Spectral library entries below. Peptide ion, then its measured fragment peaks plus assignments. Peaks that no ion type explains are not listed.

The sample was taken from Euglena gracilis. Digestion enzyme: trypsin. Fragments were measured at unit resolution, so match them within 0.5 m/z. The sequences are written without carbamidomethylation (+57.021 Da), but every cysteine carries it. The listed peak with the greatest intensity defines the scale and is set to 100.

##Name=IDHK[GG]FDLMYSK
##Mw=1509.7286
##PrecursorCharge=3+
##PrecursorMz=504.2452
mz[199.15]=28.4 y3++
mz[234.11]=70.9 y2
mz[366.15]=26.5 b3
mz[397.18]=38.8 y3
mz[492.56]=27.6 b7++
mz[528.22]=55.4 y4
mz[641.31]=82.2 y5
mz[641.80]=43.1 y9++
mz[690.29]=28.5 y10-H2O++
mz[699.31]=27.7 y10++
mz[756.34]=100.0 y6
mz[870.39]=53.6 b6
mz[903.41]=45.9 y7
mz[983.49]=36.7 b7
END
Confidence: 99%